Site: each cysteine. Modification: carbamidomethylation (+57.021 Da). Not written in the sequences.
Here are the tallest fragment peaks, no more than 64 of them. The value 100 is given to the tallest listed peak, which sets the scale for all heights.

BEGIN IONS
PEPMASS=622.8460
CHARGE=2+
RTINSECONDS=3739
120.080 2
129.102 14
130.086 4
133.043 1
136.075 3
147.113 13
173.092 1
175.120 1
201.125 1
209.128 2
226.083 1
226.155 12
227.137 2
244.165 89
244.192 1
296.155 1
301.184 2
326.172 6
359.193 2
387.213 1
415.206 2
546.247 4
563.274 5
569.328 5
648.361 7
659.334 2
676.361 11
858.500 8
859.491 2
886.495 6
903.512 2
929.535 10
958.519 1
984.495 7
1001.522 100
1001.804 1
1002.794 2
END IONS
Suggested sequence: RFQMIPLDPK
Probability correct: 0.99
Molecular formula: C57H93N15O14S
Calculated monoisotopic mass: 1243.6747 Da
Bond coverage: 6 of 9
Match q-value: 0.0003
Protein: Thrombospondin-1 (THBS1, P07996)
Position in protein: 959-968
Residues the ladder does not order: R1-M4
Peak assignments:
imm F 120.080
y1-H2O 129.102
y1-NH3 130.086
y1 147.113
y2-H2O 226.155
y2-NH3 227.137
y2 244.165
internal-PLD 326.172
y3 359.193
b6 2+ 387.213
b3-NH3 415.206
b4-NH3 546.247
b4 563.274
y5 569.328
a5 648.361
b5-NH3 659.334
b5 676.361
a7 858.500
b7 886.495
b8-NH3 984.495
b8 1001.522

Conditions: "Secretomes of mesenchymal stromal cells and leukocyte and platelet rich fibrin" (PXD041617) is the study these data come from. Organism of origin: Homo sapiens. Experimental condition: material: L-PRF conditioned medium; extract: conditioned medium, 3 kDa ultrafiltration. Proteins were digested with trypsin. Data were collected with HCD fragmentation on LTQ Orbitrap Elite.